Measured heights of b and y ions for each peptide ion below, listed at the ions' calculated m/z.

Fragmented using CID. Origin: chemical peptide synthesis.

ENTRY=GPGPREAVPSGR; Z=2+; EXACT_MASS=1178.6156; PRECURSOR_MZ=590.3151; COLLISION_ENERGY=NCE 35
peak_mz	Rel. Int.	label
175.119	6	y1
212.103	3	b3
232.140	3	y2
309.156	1	b4
319.172	2	y3
333.172	1	b7++
358.190	1	y7++
416.225	49	y4
431.233	4	b9++
436.241	2	y8++
465.257	10	b5
474.749	4	b10++
484.767	24	y9++
503.259	3	b11++
513.278	24	y10++
515.294	12	y5
561.804	19	y11++
586.331	11	y6
594.299	2	b6
665.337	8	b7
715.373	23	y7
764.405	100	b8
861.458	1	b9
871.474	1	y8
948.490	7	b10
968.527	2	y9
1005.511	22	b11
1025.549	6	y10
1122.601	1	y11

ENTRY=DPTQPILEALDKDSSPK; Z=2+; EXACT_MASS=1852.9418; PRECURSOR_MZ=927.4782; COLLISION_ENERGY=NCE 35
peak_mz	Rel. Int.	label
314.135	1	b3
331.198	1	y3
418.230	4	y4
442.193	3	b4
445.235	1	y8++
533.257	2	y5
539.246	1	b5
545.275	1	y10++
601.817	1	y11++
652.330	1	b6
658.359	1	y12++
661.352	8	y6
661.354	8	b12++
706.885	9	y13++
762.383	8	b14++
765.414	2	b7
770.914	4	y14++
776.378	4	y7
805.899	2	b15++
821.438	9	y15++
854.425	2	b16++
869.965	100	y16++
889.463	4	y8
894.457	4	b8
960.500	5	y9
965.494	1	b9
1078.578	3	b10
1089.542	6	y10
1193.605	4	b11
1202.626	6	y11
1315.710	2	y12
1321.700	3	b12
1412.763	34	y13
1436.727	6	b13
1523.759	1	b14
1540.822	1	y14
1610.791	2	b15
1641.869	1	y15
1707.844	1	b16

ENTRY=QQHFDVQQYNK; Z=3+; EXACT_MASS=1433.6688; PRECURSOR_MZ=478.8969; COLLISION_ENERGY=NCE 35
peak_mz	Rel. Int.	label
147.113	4	y1
197.595	1	b3++
212.613	1	y3++
257.124	3	b2
261.156	11	y2
271.130	1	b4++
276.642	5	y4++
328.643	14	b5++
340.672	24	y5++
378.177	32	b6++
390.206	23	y6++
394.183	8	b3
424.219	58	y3
442.206	40	b7++
447.719	3	y7++
506.236	14	b8++
521.254	13	y8++
541.252	2	b4
552.278	100	y4
587.767	8	b9++
589.783	4	y9++
644.789	9	b10++
653.812	3	y10++
656.279	12	b5
680.336	60	y5
755.347	19	b6
779.405	19	y6
883.406	3	b7
894.432	6	y7
1011.464	1	b8
1041.500	1	y8
1174.528	1	b9

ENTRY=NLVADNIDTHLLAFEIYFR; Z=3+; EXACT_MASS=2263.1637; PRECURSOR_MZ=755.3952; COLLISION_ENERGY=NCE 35
peak_mz	Rel. Int.	label
228.134	3	b2
243.129	1	y3++
322.187	5	y2
327.203	11	b3
364.192	1	y5++
398.240	1	b4
437.727	1	y6++
473.245	1	y7++
485.251	11	y3
513.267	1	b5
529.787	1	y8++
547.267	5	b10++
598.335	11	y4
603.809	4	b11++
627.310	1	b6
654.859	2	y10++
660.351	6	b12++
695.870	20	b13++
705.382	4	y11++
727.377	11	y5
740.394	2	b7
762.896	1	y12++
769.404	6	b14++
819.438	2	y13++
833.925	13	b15++
855.421	2	b8
874.446	16	y6
876.459	7	y14++
890.467	13	b16++
933.973	15	y15++
945.483	17	y7
956.468	1	b9
969.491	95	y16++
971.999	15	b17++
1019.026	100	y17++
1058.567	2	y8
1075.568	1	y18++
1093.527	1	b10
1171.651	1	y9
1206.611	2	b11
1308.710	1	y10
1319.695	2	b12
1390.733	1	b13
1409.758	1	y11
1524.785	1	y12
1537.801	1	b14

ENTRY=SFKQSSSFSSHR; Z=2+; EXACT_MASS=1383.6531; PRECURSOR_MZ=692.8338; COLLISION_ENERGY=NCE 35
peak_mz	Rel. Int.	label
235.108	1	b2
312.178	5	y2
363.203	6	b3
399.210	8	y3
404.191	1	y7++
447.707	1	y8++
450.217	2	b8++
486.242	17	y4
491.261	30	b4
493.733	1	b9++
511.736	5	y9++
537.249	1	b10++
575.784	83	y10++
578.293	8	b5
605.778	1	b11++
633.310	14	y5
649.318	21	y11++
665.325	24	b6
720.342	21	y6
752.357	2	b7
807.374	34	y7
894.406	100	y8
899.426	4	b8
986.458	4	b9
1022.465	83	y9
1073.490	2	b10
1150.560	6	y10
1210.549	11	b11

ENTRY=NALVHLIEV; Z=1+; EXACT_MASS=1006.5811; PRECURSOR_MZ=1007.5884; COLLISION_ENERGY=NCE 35
peak_mz	Rel. Int.	label
299.171	2	b3
398.240	2	b4
473.297	1	y4
535.299	21	b5
610.356	24	y5
648.383	81	b6
709.424	5	y6
761.467	100	b7
822.508	3	y7
890.509	85	b8
893.545	1	y8

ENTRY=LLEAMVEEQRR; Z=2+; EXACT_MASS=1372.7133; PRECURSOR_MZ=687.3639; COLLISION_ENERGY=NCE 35
peak_mz	Rel. Int.	label
227.175	9	b2
331.220	2	y2
356.218	8	b3
359.186	3	y5++
408.720	3	y6++
427.255	10	b4
459.279	25	y3
474.240	8	y7++
509.759	100	y8++
558.296	9	b5
574.280	21	y9++
588.321	25	y4
600.308	6	b10++
630.822	12	y10++
657.364	26	b6
717.364	7	y5
786.407	5	b7
816.432	9	y6
915.449	7	b8
947.473	4	y7
1018.510	3	y8
1043.508	1	b9
1147.552	4	y9
1199.609	25	b10
1260.636	1	y10

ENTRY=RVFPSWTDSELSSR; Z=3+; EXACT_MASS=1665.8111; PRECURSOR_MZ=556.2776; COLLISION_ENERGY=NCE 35
peak_mz	Rel. Int.	label
175.095	3	y3++
175.119	3	y1
202.126	1	b3++
231.637	1	y4++
250.653	1	b4++
256.177	2	b2
262.151	27	y2
294.169	2	b5++
296.158	1	y5++
339.674	5	y6++
349.183	64	y3
387.208	12	b6++
397.188	4	y7++
403.245	21	b3
437.732	31	b7++
447.712	19	y8++
462.267	82	y4
495.246	21	b8++
500.298	3	b4
538.762	43	b9++
540.751	9	y9++
584.267	1	y10++
587.330	18	b5
591.310	21	y5
603.283	45	b10++
632.794	9	y11++
659.825	100	b11++
678.342	22	y6
703.341	73	b12++
706.328	1	y12++
746.857	4	b13++
773.409	26	b6
793.369	29	y7
874.457	7	b7
894.416	10	y8
989.484	4	b8
1076.516	1	b9
1080.496	1	y9
1205.559	4	b10

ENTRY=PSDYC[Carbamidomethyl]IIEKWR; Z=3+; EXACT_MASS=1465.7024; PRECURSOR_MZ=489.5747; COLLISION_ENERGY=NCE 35
peak_mz	Rel. Int.	label
175.119	3	y1
181.103	1	y2++
185.092	4	b2
245.150	1	y3++
300.119	3	b3
309.672	1	y4++
361.198	7	y2
366.214	4	y5++
422.756	1	y6++
463.182	2	b4
502.771	2	y7++
584.303	19	y8++
618.336	20	y4
623.213	7	b5
641.816	45	y9++
685.332	100	y10++
731.420	12	y5
736.297	11	b6
844.504	2	y6
849.381	2	b7
978.424	1	b8
1004.535	1	y7
1106.519	1	b9
1167.598	1	y8

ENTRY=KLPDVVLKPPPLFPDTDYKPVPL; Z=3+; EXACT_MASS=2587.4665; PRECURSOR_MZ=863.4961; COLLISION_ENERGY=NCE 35
peak_mz	Rel. Int.	label
242.186	1	b2
277.171	1	b5++
277.189	1	y5++
328.223	1	y3
339.239	1	b3
383.247	2	b7++
416.234	1	y7++
425.276	4	y4
447.295	2	b8++
454.266	4	b4
466.758	1	y8++
524.271	10	y9++
544.347	1	b10++
553.334	6	b5
553.371	6	y5
572.798	11	y10++
592.874	1	b11++
646.332	9	y11++
649.416	4	b12++
652.403	10	b6
716.434	25	y6
722.950	19	b13++
751.401	4	y13++
765.487	12	b7
771.476	5	b14++
799.927	11	y14++
828.990	11	b15++
831.461	11	y7
848.453	42	y15++
879.514	2	b16++
893.582	24	b8
912.501	4	y16++
932.509	7	y8
937.027	34	b17++
969.043	4	y17++
990.635	2	b9
1018.559	24	b18++
1018.577	24	y18++
1047.536	3	y9
1068.111	9	y19++
1082.606	7	b19++
1087.687	2	b10
1125.625	6	y20++
1144.589	29	y10
1174.151	100	y21++
1180.667	46	b21++
1184.740	1	b11
1230.693	13	y22++
1291.657	5	y11
1297.824	5	b12
1404.741	1	y12
1444.893	6	b13
1501.794	1	y13
1541.945	1	b14
1598.846	1	y14
1656.972	1	b15
1695.899	9	y15
1823.994	1	y16
1937.078	1	y17